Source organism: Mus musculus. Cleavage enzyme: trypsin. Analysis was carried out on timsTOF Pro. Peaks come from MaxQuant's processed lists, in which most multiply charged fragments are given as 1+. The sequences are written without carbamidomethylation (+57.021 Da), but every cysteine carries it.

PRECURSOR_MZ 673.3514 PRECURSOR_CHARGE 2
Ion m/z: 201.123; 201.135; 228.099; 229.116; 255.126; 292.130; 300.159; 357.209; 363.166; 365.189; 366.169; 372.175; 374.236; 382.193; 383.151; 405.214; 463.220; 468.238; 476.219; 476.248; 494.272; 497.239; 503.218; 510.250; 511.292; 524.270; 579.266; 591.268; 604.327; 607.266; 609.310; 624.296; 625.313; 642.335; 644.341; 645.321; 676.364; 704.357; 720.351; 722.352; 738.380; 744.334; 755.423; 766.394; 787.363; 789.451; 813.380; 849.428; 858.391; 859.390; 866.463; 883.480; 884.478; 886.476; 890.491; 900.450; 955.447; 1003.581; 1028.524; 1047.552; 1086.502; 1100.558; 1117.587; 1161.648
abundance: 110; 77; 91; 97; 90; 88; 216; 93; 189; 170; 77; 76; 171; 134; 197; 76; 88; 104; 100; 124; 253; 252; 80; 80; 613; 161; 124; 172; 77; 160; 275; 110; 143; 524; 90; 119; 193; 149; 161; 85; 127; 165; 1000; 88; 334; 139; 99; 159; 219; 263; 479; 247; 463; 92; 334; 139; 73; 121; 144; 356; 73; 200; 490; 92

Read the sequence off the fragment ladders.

With a charge of 2+, the precursor at m/z 673.3514 amounts to 1344.688 Da as a neutral molecule.

Series: y; read from: C-terminus; start: water plus a proton (19.018):
y 374.236: +355.218 = unidentified residues
y 511.292: +137.056 = H
y 642.335: +131.043 = M
y 755.423: +113.088 = L/I
y 883.480: +128.057 = Q
y 1117.587: +234.107 = a gap, perhaps A + Y, or F + S, or H + P
Difference between MH+ and the last y ion: 228.11 = a gap, perhaps D + L/I, or E + V, or M + P

b ladder, read from the N-terminal end, beginning with a proton (1.007):
b2 229.116: +228.109 = a gap, perhaps D + L/I, or E + V, or M + P
b3 300.159: +71.043 = A
b4 463.220: +163.061 = Y
b5 591.268: +128.048 = Q
b6 704.357: +113.089 = L/I
b 1086.502: +382.145 = unidentified residues
Last b ion to MH+ minus water: 241.18 = a gap, perhaps K + L/I

The complement of y 374.236 lies 114.04 from b 1086.502: N

The steps fix [228.109]AYQLMHN[241.18], where a mass stands for residues that they leave open. Leu and Ile weigh the same, so both are written L.

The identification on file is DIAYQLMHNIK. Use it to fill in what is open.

Gap 228.109 -> DI (228.111)
Gap 241.18 -> IK (241.179)
Whole peptide: calculated 1344.686 Da, measured 1344.688.

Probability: 0.99
Fragment ions: y3+ +NIK 374.236; y4+ +H 511.292; y5+ +M 642.335; y6+ +L 755.423; y7+ +Q 883.480; y9+ +AY 1117.587; b2+ +DI 229.116; b3+ +A 300.159; b4+ +Y 463.220; b5+ +Q 591.268; b6+ +L 704.357; b9+ +MHN 1086.502; y3-NH3+ 357.209; y4-NH3+ 494.272; y5-NH3+ 625.313; y7-NH3+ 866.463; y9-NH3+ 1100.558; b8-NH3+ 955.447; a2+ 201.123; a6+ 676.364; int YQ 292.130; int AYQ 363.166; int HNI 365.189; int MHN 383.151; int YQL 405.214; int IAYQ 476.248; int QLMH 510.250